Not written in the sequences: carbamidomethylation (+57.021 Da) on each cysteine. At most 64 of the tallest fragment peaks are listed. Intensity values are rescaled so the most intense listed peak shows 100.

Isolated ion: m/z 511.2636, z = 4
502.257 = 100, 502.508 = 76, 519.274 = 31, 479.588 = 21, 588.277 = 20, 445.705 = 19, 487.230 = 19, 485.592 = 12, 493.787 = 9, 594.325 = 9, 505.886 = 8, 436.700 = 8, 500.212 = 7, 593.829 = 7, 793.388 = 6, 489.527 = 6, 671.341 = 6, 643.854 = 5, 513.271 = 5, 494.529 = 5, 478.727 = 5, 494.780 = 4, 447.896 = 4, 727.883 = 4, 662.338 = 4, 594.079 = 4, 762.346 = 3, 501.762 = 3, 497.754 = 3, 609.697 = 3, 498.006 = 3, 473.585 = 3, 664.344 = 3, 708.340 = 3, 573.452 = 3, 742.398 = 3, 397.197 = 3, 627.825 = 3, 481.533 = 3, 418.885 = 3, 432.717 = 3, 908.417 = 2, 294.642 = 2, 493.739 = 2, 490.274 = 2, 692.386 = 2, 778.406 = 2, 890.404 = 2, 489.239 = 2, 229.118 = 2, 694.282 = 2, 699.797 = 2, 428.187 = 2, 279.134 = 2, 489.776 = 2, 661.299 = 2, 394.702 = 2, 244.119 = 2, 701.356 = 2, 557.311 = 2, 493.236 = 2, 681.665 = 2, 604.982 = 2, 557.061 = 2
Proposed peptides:
1. ESGSGAGKKAAPAAASLTPAHY - 60%
Observed mass: 2041.025 Da
Explained peaks:
502.257 = 100 [unassigned], 502.508 = 76 [unassigned], 519.274 = 31 [b18³⁺], 479.588 = 21 [unassigned], 588.277 = 20 [y5], 445.705 = 19 [unassigned], 487.230 = 19 [y4], 485.592 = 12 [b17³⁺], 493.787 = 9 [unassigned], 594.325 = 9 [unassigned], 505.886 = 8 [unassigned], 436.700 = 8 [unassigned], 500.212 = 7 [unassigned], 593.829 = 7 [unassigned], 793.388 = 6 [unassigned], 489.527 = 6 [unassigned], 671.341 = 6 [b16²⁺], 643.854 = 5 [unassigned], 513.271 = 5 [unassigned], 494.529 = 5 [unassigned], 478.727 = 5 [unassigned], 494.780 = 4 [unassigned], 447.896 = 4 [b16³⁺], 727.883 = 4 [b17²⁺], 662.338 = 4 [b16-H2O²⁺], 594.079 = 4 [unassigned], 762.346 = 3 [unassigned], 501.762 = 3 [unassigned], 497.754 = 3 [unassigned], 609.697 = 3 [unassigned], 498.006 = 3 [unassigned], 473.585 = 3 [unassigned], 664.344 = 3 [unassigned], 708.340 = 3 [unassigned], 573.452 = 3 [unassigned], 742.398 = 3 [unassigned], 397.197 = 3 [unassigned], 627.825 = 3 [b15²⁺], 481.533 = 3 [unassigned], 418.885 = 3 [b15³⁺], 432.717 = 3 [unassigned], 908.417 = 2 [unassigned], 294.642 = 2 [y5²⁺], 493.739 = 2 [unassigned], 490.274 = 2 [unassigned], 692.386 = 2 [unassigned], 778.406 = 2 [b18²⁺], 890.404 = 2 [unassigned], 489.239 = 2 [unassigned], 229.118 = 2 [unassigned], 694.282 = 2 [unassigned], 699.797 = 2 [unassigned], 428.187 = 2 [unassigned], 279.134 = 2 [unassigned], 489.776 = 2 [unassigned], 661.299 = 2 [unassigned], 394.702 = 2 [y7²⁺], 244.119 = 2 [y4²⁺], 701.356 = 2 [y6], 557.311 = 2 [unassigned], 493.236 = 2 [unassigned], 681.665 = 2 [unassigned], 604.982 = 2 [unassigned], 557.061 = 2 [unassigned]

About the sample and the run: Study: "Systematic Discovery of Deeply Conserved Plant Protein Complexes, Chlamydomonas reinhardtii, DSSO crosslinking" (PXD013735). The sample was taken from Chlamydomonas reinhardtii. Sample details: run type: fraction series; strain: UTEX 90; material: whole-cell native extract; treatment: DSSO crosslinking (0.5 mM, 1 hour); extract: size exclusion chromatography fraction of native extract; fraction: SEC fraction 14. The proteins had been digested by chymotrypsin. Spectra from Orbitrap Fusion Lumos, fragmentation method CID.